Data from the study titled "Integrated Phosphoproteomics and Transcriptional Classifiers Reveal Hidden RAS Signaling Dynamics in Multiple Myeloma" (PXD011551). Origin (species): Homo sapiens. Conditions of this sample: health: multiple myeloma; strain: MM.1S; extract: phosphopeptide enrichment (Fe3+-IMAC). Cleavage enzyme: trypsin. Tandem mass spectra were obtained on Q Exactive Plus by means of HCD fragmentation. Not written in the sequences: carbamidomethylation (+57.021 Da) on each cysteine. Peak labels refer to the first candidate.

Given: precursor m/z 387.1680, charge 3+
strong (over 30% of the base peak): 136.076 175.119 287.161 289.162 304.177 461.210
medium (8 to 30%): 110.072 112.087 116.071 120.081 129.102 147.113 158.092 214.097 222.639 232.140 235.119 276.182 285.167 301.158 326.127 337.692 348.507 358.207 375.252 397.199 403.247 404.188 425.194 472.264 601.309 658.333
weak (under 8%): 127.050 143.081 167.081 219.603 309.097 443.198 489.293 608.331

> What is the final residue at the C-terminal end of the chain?
It is arginine (R).

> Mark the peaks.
{"175.12": "y1", "232.14": "y2", "289.16": "y3", "404.19": "y4", "461.21": "y5", "304.18": "b2", "403.25": "b3", "158.09": "y1-NH3", "443.20": "y5-H2O", "472.26": "b4-H3PO4", "601.31": "b5-H3PO4", "301.16": "b5-H3PO4 2+", "658.33": "b6-H3PO4", "276.18": "a2", "375.25": "a3", "112.09": "immonium R-NH3", "120.08": "immonium F"}

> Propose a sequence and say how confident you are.
RFVS[Phospho]EGDGGR
Match confidence: 0.99

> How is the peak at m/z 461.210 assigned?
m/z 461.210 = y5; the last 5 residues (GDGGR), charge 1+.